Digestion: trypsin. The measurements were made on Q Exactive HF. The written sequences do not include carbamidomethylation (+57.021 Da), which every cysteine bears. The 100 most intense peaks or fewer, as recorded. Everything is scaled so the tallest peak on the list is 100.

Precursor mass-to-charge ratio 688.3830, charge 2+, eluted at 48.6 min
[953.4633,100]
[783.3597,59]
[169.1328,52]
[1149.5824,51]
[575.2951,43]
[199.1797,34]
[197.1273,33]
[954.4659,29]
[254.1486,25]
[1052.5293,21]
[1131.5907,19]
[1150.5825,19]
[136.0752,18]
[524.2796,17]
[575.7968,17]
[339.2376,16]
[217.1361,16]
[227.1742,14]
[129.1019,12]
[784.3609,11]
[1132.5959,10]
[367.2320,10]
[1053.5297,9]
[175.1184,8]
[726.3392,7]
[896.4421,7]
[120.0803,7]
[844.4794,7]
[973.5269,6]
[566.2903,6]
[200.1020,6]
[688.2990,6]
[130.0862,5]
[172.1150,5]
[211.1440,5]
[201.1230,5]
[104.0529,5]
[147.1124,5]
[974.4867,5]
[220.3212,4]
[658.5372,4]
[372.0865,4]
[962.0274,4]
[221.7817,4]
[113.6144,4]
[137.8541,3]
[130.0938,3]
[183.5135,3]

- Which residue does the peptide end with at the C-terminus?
  It is arginine (R).

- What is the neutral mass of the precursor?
  The calculation (m/z − 1.00728) × 2 returns 1374.751 Da.

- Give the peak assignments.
  175.1184 (y1); 524.2796 (y4); 726.3392 (y6); 783.3597 (y7); 896.4421 (y8); 953.4633 (y9); 1052.5293 (y10); 1149.5824 (y11); 575.2951 (y11^2); 227.1742 (b2); 566.2903 (y11-18^2); 199.1797 (a2); 169.1328 (PV-28 internal); 197.1273 (PV internal); 211.1440 (IP internal); 254.1486 (PVG internal); 367.2320 (IPVG internal); 136.0752 (Imm-Y); 575.7968 (y11^2 13C); 784.3609 (y7 13C); 954.4659 (y9 13C); 1053.5297 (y10 13C); 1150.5825 (y11 13C)

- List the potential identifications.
  - IIPVGIGSDVSYR: 99%